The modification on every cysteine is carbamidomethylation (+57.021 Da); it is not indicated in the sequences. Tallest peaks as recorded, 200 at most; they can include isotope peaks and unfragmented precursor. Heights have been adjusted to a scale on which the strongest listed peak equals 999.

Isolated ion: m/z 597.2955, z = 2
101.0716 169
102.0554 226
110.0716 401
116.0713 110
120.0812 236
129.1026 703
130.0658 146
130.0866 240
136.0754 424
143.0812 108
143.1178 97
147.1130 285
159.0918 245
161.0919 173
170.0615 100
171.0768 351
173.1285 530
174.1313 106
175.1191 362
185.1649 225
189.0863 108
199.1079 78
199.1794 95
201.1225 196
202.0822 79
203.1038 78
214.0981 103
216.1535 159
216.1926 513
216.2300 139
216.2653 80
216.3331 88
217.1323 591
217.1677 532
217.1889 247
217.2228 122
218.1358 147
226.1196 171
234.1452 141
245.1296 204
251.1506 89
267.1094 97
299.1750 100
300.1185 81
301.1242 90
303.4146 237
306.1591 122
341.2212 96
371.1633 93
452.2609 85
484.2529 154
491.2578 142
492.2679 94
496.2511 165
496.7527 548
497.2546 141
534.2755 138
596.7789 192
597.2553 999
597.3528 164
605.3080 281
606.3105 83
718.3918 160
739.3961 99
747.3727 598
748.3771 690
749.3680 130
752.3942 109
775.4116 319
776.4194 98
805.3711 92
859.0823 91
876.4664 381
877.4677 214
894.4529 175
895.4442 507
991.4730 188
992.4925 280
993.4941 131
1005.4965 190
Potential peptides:
1. STETGIAVEMR - 0.90
2. STETGLAVEMR - 0.10
Modifications: none | Chemical formula: C48H84N14O19S | Error: +0.6 ppm | Share of listed intensity explained: 19% | Neutral mass: 1192.576 Da | Order taken from the database: S1-T2, V8-E9
Fragment annotation, assuming the first: 876.4664 y8 | 175.1191 y1 | 171.0768 b2-18 | 775.4116 y7 | 605.3080 y5 | 102.0554 immonium E | 877.4677 y8+i | 1005.4965 y9 | 161.0919 a2 | 718.3918 y6 | 534.2755 y4 | 306.1591 y2 | 189.0863 b2 | 776.4194 y7+i | 606.3105 y5+i | 300.1185 b3-18

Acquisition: Biological source: Homo sapiens. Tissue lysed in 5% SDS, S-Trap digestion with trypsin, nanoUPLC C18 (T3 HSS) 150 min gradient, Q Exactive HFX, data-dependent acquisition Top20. Experimental condition: material: brain tissue; clinical group: idiopathic Parkinson's disease. Digestion: trypsin. Fragmented using HCD.